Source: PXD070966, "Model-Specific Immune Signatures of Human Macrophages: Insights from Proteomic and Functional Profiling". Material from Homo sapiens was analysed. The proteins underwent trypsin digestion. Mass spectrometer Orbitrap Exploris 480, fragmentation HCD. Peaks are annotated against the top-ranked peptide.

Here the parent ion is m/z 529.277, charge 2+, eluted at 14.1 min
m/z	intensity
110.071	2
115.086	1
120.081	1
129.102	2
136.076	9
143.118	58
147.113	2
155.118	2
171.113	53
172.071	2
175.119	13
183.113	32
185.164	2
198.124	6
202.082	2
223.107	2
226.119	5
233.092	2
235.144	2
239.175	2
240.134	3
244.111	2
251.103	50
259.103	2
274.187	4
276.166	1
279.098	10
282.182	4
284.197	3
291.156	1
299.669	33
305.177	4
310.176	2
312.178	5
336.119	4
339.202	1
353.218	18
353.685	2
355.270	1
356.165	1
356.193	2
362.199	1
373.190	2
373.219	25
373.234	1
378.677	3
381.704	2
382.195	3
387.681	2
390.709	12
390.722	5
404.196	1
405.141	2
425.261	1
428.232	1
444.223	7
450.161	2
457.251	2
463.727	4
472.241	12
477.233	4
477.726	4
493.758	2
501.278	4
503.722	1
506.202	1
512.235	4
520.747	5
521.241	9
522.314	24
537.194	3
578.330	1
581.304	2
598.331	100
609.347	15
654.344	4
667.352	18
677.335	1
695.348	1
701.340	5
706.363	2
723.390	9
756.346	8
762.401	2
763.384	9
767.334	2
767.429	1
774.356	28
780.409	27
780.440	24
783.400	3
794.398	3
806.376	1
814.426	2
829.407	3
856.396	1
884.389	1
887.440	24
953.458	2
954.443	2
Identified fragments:
175.119 y1
276.166 y2
373.219 y3
501.278 y4
774.356 y6
387.681 y6²⁺
887.440 y7
493.758 y8²⁺
171.113 b2
284.197 b3
444.223 b4
356.193 y3-NH3
756.346 y6-H2O
378.677 y6-H2O²⁺
143.118 a2
373.190 internal VLC[Carbamidomethyl]
Likeliest peptide: AVLC[Carbamidomethyl]P[Oxidation]QPTR
Chance of being right: 80%